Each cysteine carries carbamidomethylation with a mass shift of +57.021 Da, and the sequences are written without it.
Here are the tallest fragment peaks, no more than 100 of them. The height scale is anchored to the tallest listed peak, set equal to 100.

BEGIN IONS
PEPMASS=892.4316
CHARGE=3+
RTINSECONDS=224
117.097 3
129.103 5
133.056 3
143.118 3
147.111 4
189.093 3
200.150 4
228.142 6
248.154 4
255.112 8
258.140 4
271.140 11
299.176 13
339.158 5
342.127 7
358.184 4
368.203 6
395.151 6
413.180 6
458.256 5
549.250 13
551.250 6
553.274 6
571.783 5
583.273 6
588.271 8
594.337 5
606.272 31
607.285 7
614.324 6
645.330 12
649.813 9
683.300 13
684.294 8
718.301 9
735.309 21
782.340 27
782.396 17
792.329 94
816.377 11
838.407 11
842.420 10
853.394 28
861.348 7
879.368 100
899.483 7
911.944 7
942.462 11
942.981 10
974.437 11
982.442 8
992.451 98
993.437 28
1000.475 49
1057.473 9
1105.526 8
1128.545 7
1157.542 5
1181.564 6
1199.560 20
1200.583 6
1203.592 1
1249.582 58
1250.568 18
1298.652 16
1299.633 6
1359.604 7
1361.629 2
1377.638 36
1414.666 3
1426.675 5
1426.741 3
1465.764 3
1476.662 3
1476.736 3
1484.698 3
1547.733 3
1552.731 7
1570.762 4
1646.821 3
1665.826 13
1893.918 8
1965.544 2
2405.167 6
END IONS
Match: GVNPDEAVAFGAAVQGSILSGEGGDETK, high, 99%
Formula: C113H179N31O44
Theoretical neutral mass: 2674.2722 Da
Error: +0.3 ppm
Cleavages seen: 17 of 27
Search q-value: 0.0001
Precursor neutral mass: 2674.273 Da
Stretches of unproven order: G1-N3, P4-A7, G11-A12, G16-S17, G24-T27
Ion assignments: y1 at 147.111 | y5 at 549.250 | y6 at 606.272 | y7 at 735.309 | y8 at 792.329 | y9 at 879.368 | y10 at 992.451 | y11 at 1105.526 | y11++ at 553.274 | y13 at 1249.582 | y14 at 1377.638 | y15 at 1476.736 | y16 at 1547.733 | y18++ at 838.407 | y19++ at 911.944 | y20 at 1893.918 | y25 at 2405.167 | b3 at 271.140 | b7 at 683.300 | b9 at 853.394 | b10 at 1000.475 | b12 at 1128.545 | b13 at 1199.560 | b14 at 1298.652 | b15 at 1426.675 | b17 at 1570.762 | y6-H2O at 588.271 | y7-NH3 at 718.301 | y9-H2O at 861.348 | y10-H2O at 974.437 | b13-H2O at 1181.564 | b17-H2O at 1552.731 | b18-H2O at 1665.826 | a2 at 129.103 | internal PDE at 342.127 | internal PDEAVA at 583.273

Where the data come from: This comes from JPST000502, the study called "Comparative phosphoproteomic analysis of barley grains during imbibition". The study asks how after-ripening, which reduces grain dormancy, changes phosphosignaling in barley embryos during water imbibition. Freshly harvested and after-ripened half-grains were imbibed for 0, 1, 3 and 10 h, and the phosphoproteomes of the dissected embryos were compared. Experimental condition: organism: Hordeum vulgare; strain: Golden Promise; material: embryo; extract: phosphopeptide enrichment (HAMMOC, titania). Peptides were generated by digestion with trypsin. Tandem mass spectra were obtained on TripleTOF 5600.